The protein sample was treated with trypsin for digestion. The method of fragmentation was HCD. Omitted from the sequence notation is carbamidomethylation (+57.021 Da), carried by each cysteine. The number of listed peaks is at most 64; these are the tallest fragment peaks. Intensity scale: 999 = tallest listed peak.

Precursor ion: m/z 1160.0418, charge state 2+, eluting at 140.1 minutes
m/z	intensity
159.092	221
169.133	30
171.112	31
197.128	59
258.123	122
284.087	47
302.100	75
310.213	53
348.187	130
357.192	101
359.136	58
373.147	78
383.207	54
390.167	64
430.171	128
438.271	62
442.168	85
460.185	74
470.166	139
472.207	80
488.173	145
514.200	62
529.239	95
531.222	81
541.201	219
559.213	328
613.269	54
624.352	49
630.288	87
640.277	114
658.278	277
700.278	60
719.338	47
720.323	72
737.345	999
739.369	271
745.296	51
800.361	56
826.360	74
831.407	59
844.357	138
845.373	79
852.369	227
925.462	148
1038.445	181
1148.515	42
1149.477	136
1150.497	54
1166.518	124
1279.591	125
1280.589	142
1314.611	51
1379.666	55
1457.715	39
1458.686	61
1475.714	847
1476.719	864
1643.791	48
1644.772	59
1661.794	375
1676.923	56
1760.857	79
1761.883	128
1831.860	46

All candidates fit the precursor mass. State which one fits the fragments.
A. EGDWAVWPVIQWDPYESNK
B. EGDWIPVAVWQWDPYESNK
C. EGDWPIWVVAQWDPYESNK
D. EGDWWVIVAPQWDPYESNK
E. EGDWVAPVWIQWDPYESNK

Best fit: A
How many b and y ions does each candidate match? 15 for A, 7 for B, 7 for C, 7 for D and 11 for E.

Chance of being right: 0.99
Ion assignments:
y6 737.345
y12 13C 1476.719
y12 1475.714
y13 1661.794
b5 559.213
b6 658.278
y7 852.369
immonium W 159.092
b5-H2O 541.201
y8 1038.445
b4 488.173
y10 13C 1280.589
b4-H2O 470.166
b7 844.357
y9-NH3 1149.477
y3 348.187
internal QWD 430.171
y10 1279.591
y9 1166.518
internal WA 258.123
b6-H2O 640.277
internal WAV 357.192
a6 630.288
a5 531.222
y14 1760.857
internal DWA 373.147
b3 302.100
a4 460.185
b7-H2O 826.360
y6-NH3 720.323
internal PYE 390.167
internal PVIQ 438.271
y12-NH3 1458.686
y13^2 831.407
y13-NH3 1644.772
internal PV 197.128
internal GDW 359.136
internal VWP 383.207
internal PVI 310.213
internal PVIQW 624.352
y13-H2O 1643.791
y6-H2O 719.338
b3-H2O 284.087
y12-H2O 1457.715
internal AV 171.112
internal PV-CO 169.133